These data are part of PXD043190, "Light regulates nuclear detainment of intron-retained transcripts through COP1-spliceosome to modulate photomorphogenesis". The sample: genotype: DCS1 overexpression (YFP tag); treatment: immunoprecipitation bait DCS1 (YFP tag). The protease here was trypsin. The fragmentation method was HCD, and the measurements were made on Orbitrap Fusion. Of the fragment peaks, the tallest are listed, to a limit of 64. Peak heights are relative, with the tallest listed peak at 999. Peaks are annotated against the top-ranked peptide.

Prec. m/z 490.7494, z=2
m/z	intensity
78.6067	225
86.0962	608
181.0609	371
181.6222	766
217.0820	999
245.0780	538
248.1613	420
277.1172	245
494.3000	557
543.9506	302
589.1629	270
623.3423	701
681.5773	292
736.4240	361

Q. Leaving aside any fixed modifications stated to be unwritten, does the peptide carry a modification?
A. Negative.

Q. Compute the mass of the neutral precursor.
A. 979.484 Da, calculated as (m/z − 1.00728) × 2.

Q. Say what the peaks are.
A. 248.1613 y(2) +TK; 494.3000 y(4) +FV; 623.3423 y(5) +E; 736.4240 y(6) +I; 245.0780 b(2) +DE; 217.0820 a(2); 277.1172 internal-EF; 86.0962 imm(L/I)

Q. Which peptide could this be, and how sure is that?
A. {"DEIEFVTK": "99%"}

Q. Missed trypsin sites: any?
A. No missed sites.

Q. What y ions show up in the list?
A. y2, y4, y5 and y6.

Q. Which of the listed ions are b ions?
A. b2.

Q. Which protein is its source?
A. T-complex protein 1 subunit delta (CCT4, Q9LV21), residues 329 to 336; the same sequence is also encoded elsewhere (other genes: 1).